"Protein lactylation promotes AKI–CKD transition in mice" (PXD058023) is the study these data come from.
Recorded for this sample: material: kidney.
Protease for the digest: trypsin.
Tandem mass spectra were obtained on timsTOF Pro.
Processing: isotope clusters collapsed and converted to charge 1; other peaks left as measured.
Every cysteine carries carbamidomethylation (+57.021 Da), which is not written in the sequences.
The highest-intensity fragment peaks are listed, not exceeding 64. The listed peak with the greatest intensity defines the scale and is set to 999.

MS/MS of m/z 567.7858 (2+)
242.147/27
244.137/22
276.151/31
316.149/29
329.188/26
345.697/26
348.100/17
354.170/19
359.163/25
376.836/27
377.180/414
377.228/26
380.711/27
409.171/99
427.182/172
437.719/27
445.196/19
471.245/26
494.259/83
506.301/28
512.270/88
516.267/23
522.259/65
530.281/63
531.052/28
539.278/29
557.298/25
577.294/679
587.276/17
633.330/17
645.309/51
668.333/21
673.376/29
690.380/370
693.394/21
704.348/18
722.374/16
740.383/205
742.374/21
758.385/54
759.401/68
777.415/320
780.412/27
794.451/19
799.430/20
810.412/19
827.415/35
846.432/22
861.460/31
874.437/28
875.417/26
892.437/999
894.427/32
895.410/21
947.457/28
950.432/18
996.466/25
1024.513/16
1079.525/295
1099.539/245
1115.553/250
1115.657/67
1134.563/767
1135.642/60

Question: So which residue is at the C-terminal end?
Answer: It is arginine (R).

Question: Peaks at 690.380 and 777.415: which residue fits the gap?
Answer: Peak-to-peak difference 87.035; matches serine (S), residue mass 87.032.

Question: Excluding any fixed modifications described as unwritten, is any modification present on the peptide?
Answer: Yes. To be listed: lactylation on K6.

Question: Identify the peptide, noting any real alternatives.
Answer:
1) ELDSLK(+72.02)SDR, probability 90%

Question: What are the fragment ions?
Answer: 377.18 (y3); 577.29 (y4); 690.38 (y5); 345.70 (y5^2+); 777.42 (y6); 892.44 (y7); 445.20 (b4); 758.39 (b6); 359.16 (y3-H2O); 759.40 (y6-H2O); 874.44 (y7-H2O); 875.42 (y7-NH3); 437.72 (y7-H2O^2+); 494.26 (y8-H2O^2+); 427.18 (b4-H2O); 740.38 (b6-H2O); 827.42 (b7-H2O); 1134.56 (precursor); 316.15 (int LDS); 516.27 (int DSLK(+72.02))

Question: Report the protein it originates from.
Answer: D-beta-hydroxybutyrate dehydrogenase, mitochondrial (Bdh1, Q80XN0), residues 98 to 106.

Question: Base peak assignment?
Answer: That peak, m/z 892.437, is y7: the last 7 residues (DSLKSDR), charge 1+.

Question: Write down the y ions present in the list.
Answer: y3, y4, y5, y6 and y7.